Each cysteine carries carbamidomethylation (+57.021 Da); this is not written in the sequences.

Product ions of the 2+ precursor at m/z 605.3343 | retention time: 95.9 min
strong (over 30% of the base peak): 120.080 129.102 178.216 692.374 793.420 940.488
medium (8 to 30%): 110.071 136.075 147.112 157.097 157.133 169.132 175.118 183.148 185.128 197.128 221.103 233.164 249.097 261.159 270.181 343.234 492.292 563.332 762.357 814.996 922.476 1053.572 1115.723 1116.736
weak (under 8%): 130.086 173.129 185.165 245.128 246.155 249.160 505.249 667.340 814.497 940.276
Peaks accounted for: imm F = 120.080 | a2 = 129.102 | b2 = 157.097 | y1 = 175.118 | int. IF-CO = 233.164 | y2 = 246.155 | int. IF = 261.159 | b3 = 270.181 | y4 = 492.292 | y5 = 563.332 | y6 = 692.374 | y7 = 793.420 | y8-H2O = 922.476 | y8 = 940.488 | y9 = 1053.572
Leading candidate: GVIFTEAFVAR (0.99)
Theoretical neutral mass: 1208.6554 Da | Precursor mass error: -1.1 ppm | Bond coverage: 8 of 10 | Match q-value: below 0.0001 | Precursor neutral mass: 1208.654 Da | Stretches of unproven order: G1-V2, F8-V9

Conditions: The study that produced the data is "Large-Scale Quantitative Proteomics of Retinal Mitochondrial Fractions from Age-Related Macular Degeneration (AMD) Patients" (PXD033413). Organism of origin: Homo sapiens. Conditions of this sample: material: retinal pigment epithelium, organelle-enriched fraction; clinical group: no AMD (Minnesota Grading System stage 1). Enzyme: trypsin. Instrument = Orbitrap Fusion Lumos.